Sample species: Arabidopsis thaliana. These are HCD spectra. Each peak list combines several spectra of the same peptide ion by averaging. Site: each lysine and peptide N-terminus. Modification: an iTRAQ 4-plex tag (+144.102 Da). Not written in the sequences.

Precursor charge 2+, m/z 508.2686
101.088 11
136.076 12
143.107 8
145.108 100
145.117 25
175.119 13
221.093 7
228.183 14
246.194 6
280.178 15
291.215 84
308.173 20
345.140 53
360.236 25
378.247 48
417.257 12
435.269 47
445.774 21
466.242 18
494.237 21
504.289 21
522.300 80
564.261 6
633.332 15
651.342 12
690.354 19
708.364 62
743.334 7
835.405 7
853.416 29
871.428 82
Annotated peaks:
  291.215 y1 +K
  378.247 y2 +S
  435.269 y3 +G
  522.300 y4 +S
  651.342 y5 +E
  708.364 y6 +G
  308.173 b1 +Y
  494.237 b3 +GE
  360.236 y2-H2O
  417.257 y3-H2O
  504.289 y4-H2O
  633.332 y5-H2O
  690.354 y6-H2O
  280.178 a1
  466.242 a3
  136.076 immonium Y
  145.108 cleaved tag
Putative peptide: YGESGSK
Assignment confidence: 99%
Modifications: only the fixed ones
Formula: C38[13C]6H70N10[15N]2O15
Cleavages seen: 6 of 6
Protein match: ATP synthase subunit delta, chloroplastic (ATPD, Q9SSS9)
Taxon: Arabidopsis thaliana
Residues the ladder does not order: none